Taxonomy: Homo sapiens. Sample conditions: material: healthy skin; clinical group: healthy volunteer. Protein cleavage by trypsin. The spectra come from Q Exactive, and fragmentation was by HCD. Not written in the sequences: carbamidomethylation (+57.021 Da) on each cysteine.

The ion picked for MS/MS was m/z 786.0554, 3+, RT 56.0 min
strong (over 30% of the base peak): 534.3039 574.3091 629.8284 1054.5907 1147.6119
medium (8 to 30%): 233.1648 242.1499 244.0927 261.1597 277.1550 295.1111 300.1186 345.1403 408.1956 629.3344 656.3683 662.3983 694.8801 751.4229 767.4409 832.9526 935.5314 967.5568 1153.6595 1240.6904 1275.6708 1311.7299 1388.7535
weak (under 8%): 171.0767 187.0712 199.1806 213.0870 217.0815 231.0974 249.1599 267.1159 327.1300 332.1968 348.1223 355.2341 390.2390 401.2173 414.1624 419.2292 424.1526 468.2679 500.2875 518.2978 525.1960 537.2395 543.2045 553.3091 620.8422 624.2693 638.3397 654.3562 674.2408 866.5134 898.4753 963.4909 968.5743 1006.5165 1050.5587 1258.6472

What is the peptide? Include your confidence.
GGETSEMYLIQPDSSVKPYRV (0.99)

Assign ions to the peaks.
y10 at 1147.6119 | y10^2 at 574.3091 | y11-17^2 at 629.8284 | y4 at 534.3039 | y11 at 1275.6708 | y11-18^2 at 629.3344 | y13^2 at 751.4229 | y8 at 935.5314 | y12^2 at 694.8801 | y14^2 at 832.9526 | y12 at 1388.7535 | internal-YL at 277.1550 | b3 at 244.0927 | internal-MYL at 408.1956 | internal-MY at 295.1111 | internal-IQ at 242.1499 | y5 at 662.3983 | b4 at 345.1403 | internal-PDS at 300.1186 | y15^2 at 898.4753 | internal-PD at 213.0870 | internal-YL-28 at 249.1599 | y11^2 at 638.3397 | internal-ET at 231.0974 | y11-17 at 1258.6472 | b6-18 at 543.2045 | b5-18 at 414.1624 | internal-EMY at 424.1526 | y17^2 at 1006.5165 | internal-SEM at 348.1223 | internal-GE at 187.0712 | internal-YLI at 390.2390 | y9 at 1050.5587 | b4-18 at 327.1300 | y8^2 at 468.2679 | internal-YLIQ at 518.2978 | internal-MY-28 at 267.1159 | internal-SE at 217.0815 | b7-18 at 674.2408 | internal-EMYL at 537.2395 | internal-LIQ at 355.2341

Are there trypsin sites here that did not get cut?
The chain stayed uncut after R20, which makes 1.

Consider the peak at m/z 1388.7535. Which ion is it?
The peak at m/z 1388.7535 belongs to y12, i.e. the last 12 residues (IQPDSSVKPYRV), charge 1+.

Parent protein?
Fibrinogen beta chain (FGB, P02675), residues 248 to 268.

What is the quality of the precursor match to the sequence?
That is an error of +1.1 ppm, since the calculated m/z is 786.0545.